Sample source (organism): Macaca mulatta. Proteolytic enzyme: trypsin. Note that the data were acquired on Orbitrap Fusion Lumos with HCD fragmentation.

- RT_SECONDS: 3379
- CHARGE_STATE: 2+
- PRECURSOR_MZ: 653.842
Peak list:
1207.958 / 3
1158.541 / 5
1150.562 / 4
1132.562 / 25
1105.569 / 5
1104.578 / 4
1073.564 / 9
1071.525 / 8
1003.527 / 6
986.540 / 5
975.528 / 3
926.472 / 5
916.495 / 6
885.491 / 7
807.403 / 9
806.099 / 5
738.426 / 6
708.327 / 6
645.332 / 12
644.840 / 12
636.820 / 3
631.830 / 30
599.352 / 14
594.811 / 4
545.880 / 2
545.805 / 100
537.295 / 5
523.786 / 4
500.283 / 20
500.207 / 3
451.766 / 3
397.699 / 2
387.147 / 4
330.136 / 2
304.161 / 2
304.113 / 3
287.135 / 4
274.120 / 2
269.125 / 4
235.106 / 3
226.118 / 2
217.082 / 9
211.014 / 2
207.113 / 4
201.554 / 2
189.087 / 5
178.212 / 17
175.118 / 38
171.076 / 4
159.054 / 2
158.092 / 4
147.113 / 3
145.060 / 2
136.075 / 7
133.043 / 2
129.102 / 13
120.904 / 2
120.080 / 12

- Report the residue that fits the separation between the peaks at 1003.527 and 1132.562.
  Gap: 129.035 | Match: glutamate (E) | Residue mass: 129.043

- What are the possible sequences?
  TDSTFRVPVER
Certainty: 0.99
Also possible: nothing close

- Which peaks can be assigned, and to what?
  175.118 is y_1; 304.161 is y_2; 500.283 is y_4; 599.352 is y_5; 451.766 is y_7(2+); 545.805 is y_9(2+); 217.082 is b_2; 304.113 is b_3; 708.327 is b_6; 807.403 is b_7; 1003.527 is b_9; 1132.562 is b_10; 158.092 is y_1-NH3; 287.135 is y_2-NH3; 738.426 is y_6-NH3; 885.491 is y_7-NH3; 986.540 is y_8-NH3; 1073.564 is y_9-NH3; 537.295 is y_9-NH3(2+); 594.811 is y_10-NH3(2+); 387.147 is b_4-H2O; 189.087 is a_2; 975.528 is a_9; 644.840 is precursor-H2O(2+); 645.332 is precursor-NH3(2+); 120.080 is imm(F)